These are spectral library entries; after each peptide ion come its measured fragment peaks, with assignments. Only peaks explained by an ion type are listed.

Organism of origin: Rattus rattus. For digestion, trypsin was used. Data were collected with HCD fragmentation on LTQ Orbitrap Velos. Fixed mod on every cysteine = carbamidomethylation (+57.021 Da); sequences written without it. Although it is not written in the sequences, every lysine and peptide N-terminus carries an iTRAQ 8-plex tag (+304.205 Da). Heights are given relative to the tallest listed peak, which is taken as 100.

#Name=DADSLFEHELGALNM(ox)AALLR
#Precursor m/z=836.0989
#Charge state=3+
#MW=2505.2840
ProductMz,rel. int.,label
1223.713,9,y12-CH4SO
1094.670,23,y11-CH4SO
1082.527,31,b7
1054.532,4,a7
981.585,31,y10-CH4SO
953.486,21,b6
924.566,8,y9-CH4SO
853.527,10,y8-CH4SO
806.417,37,b5
788.407,17,b5-H2O
778.421,14,a5
759.872,5,b11 2+
740.442,11,y7-CH4SO
693.333,41,b4
675.321,29,b4-H2O
674.818,11,b9 2+
665.338,5,a4
626.400,5,y6-CH4SO
610.297,16,b8 2+
606.301,41,b3
543.361,9,y5
491.273,9,b2
472.324,4,y4
420.236,33,b1
414.177,4,internal-FEH
277.118,4,internal-FE
271.177,5,y2-NH3
267.109,24,internal-EH
249.098,16,internal-EH-H2O
239.114,11,internal-EH-CO
175.119,22,y1
110.071,100,immonium H
102.055,4,immonium E
END
Assignment confidence: 99%

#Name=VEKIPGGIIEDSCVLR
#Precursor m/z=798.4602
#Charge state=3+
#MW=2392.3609
ProductMz,rel. int.,label
1315.671,57,y12
1218.619,11,y11
991.487,23,y8
878.405,20,y7
749.363,20,y6
634.336,100,y5
562.348,17,internal-EK
539.855,26,b4 2+
533.321,59,b2
505.325,12,a2
483.314,70,b3 2+
404.279,87,b1
376.286,17,a1
325.188,30,internal-IPGG
305.211,35,cleaved tag
212.104,35,internal-PGG
175.119,54,y1
158.092,10,y1-NH3
END
Assignment confidence: 99%

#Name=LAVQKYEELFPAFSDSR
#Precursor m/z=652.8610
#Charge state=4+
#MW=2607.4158
ProductMz,rel. int.,label
785.454,41,b8 2+
779.369,80,y7
720.936,12,b7 2+
682.317,21,y6
611.280,23,y5
588.398,17,b3
574.881,34,b5 2+
489.328,31,b2
418.294,100,b1
305.211,19,cleaved tag
262.151,54,y2
175.119,45,y1
136.076,16,immonium Y
102.055,15,immonium E
101.071,14,immonium Q
END
Assignment confidence: 99%

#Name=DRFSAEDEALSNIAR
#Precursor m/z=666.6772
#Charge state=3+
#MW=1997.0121
ProductMz,rel. int.,label
1125.544,14,b7
988.503,13,y9
873.479,28,y8
855.471,9,y8-H2O
793.414,9,b4-NH3
744.437,29,y7
673.399,26,y6
663.315,48,b9 2+
627.798,68,b8 2+
563.276,100,b7 2+
560.315,50,y5
559.311,19,b2-NH3
505.762,18,b6 2+
473.283,11,y4
456.257,9,y4-NH3
441.241,10,b5 2+
420.236,30,b1
405.723,9,b4 2+
316.113,9,internal-AED
315.167,15,internal-LSN
288.673,14,b2 2+
246.156,12,y2
245.077,10,internal-ED
229.130,14,y2-NH3
202.082,23,internal-SN
175.119,71,y1
158.093,19,y1-NH3
112.087,10,immonium R-NH3
102.055,19,immonium E
END
Assignment confidence: 99%

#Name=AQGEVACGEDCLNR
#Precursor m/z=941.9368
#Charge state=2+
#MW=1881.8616
ProductMz,rel. int.,label
1094.446,9,y9
863.367,13,y7
789.438,13,b5
690.370,38,b4
677.302,13,y5
662.377,16,a4
562.276,100,y4
561.325,14,b3
545.249,13,y4-NH3
504.306,26,b2
462.129,24,internal-CGED
376.247,93,b1
348.253,15,a1
347.102,17,internal-CGE
305.209,17,cleaved tag
289.161,9,y2
272.136,30,y2-NH3
175.119,62,y1
158.093,21,y1-NH3
133.043,17,immonium C(cam)
END
Assignment confidence: 99%